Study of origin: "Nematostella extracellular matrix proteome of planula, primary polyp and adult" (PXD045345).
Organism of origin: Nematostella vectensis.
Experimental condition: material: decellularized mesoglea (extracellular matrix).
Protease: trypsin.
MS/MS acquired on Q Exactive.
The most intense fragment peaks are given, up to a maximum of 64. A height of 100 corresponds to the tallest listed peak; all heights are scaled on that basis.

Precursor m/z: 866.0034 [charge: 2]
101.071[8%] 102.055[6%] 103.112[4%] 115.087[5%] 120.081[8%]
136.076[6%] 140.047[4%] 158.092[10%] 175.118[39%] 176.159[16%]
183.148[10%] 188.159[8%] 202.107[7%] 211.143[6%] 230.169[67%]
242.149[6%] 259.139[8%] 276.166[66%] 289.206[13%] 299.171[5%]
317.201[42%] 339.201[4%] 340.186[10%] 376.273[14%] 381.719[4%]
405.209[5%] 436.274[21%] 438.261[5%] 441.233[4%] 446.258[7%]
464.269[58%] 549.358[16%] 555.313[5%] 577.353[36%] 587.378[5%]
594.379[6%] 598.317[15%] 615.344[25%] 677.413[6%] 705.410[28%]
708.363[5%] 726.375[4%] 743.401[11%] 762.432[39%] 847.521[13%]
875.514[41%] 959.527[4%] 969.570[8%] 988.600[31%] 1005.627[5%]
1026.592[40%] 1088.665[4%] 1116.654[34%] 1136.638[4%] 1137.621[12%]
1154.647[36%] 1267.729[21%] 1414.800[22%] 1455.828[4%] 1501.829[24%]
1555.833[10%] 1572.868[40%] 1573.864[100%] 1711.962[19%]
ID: (+229.16)-SFIQGIIQPLETR, very strong, 99%
Chemical formula: C76[13C]4H132N19[15N]O22 | Calculated monoisotopic mass: 1729.9930 Da | Precursor mass error: -0.4 ppm | Neutral mass: 1729.992 Da | Order not shown by the fragments: P9-L10
Fragment matches: 230.169 [cleaved tag], 276.166 [y2], 464.269 [b2], 317.201 [b1], 875.514 [b6], 1026.592 [y9], 762.432 [b5], 175.118 [y1], 1154.647 [y10], 577.353 [b3], 1116.654 [b8], 988.600 [b7], 705.410 [b4], 615.344 [y5], 1414.800 [y12], 1267.729 [y11], 436.274 [a2], 549.358 [a3], 598.317 [y5-17], 847.521 [a6], 289.206 [a1], 1137.621 [y10-17], 743.401 [y6], 340.186 [internal PLE], 158.092 [y1-17], 183.148 [internal PL-28], 259.139 [y2-17], 969.570 [y8], 101.071 [immonium Q], 120.081 [immonium F], 446.258 [b2-18], 242.149 [internal IQ], 211.143 [internal PL], 677.413 [a4], 102.055 [immonium E], 299.171 [internal IQG], 405.209 [y3], 1455.828 [b11], 339.201 [internal IQP], 441.233 [internal PLET], 726.375 [y6-17], 1088.665 [a8], 1136.638 [y10-18]